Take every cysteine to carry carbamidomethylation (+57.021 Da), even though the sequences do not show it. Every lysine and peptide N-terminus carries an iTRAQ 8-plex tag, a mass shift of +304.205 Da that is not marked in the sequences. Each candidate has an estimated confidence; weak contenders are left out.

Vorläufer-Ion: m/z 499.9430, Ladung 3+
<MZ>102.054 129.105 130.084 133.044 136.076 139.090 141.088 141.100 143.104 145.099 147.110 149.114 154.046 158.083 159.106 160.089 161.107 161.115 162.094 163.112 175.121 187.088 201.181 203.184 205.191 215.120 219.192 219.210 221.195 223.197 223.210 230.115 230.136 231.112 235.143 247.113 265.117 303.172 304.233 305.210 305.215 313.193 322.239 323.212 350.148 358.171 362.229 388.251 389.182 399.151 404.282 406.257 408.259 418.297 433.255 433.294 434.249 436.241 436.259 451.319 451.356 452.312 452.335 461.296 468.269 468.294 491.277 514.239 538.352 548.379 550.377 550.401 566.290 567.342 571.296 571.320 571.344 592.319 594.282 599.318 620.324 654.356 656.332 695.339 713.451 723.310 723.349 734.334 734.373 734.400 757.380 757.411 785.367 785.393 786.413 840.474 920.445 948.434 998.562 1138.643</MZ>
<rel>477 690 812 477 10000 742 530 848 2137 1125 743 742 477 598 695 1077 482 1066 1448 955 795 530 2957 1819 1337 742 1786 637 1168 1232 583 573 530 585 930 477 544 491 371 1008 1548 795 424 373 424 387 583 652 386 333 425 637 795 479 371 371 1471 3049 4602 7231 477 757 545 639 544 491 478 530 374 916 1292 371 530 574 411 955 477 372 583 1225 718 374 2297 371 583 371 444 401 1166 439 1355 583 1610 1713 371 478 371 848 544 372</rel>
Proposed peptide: MYGEYVK
Estimated confidence: 0.99
Mods: only the fixed ones | Formula: C55[13C]14H108N14[15N]2O18S | Monoisotopic mass: 1496.8159 Da | Precursor mass error: -5.8 ppm | Matched intensity: 34% | Bond coverage: 6 of 6 | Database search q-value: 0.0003 | Measured neutral mass: 1496.807 Da | Order not fixed by the main ion series: none
Peaks accounted for:
451.319,y1
550.377,y2
713.451,y3
436.259,b1
599.318,b2
656.332,b3
785.393,b4
948.434,b5
408.259,a1
571.320,a2
920.445,a5
102.054,imm(E)
136.076,imm(Y)
305.215,tag ion

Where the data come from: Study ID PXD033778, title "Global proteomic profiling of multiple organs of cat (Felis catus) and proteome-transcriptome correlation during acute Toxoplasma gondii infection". This sample is of Felis catus origin. Recorded for this sample: time: 7 days post-infection. Protease used: trypsin. Data acquired on TripleTOF 5600.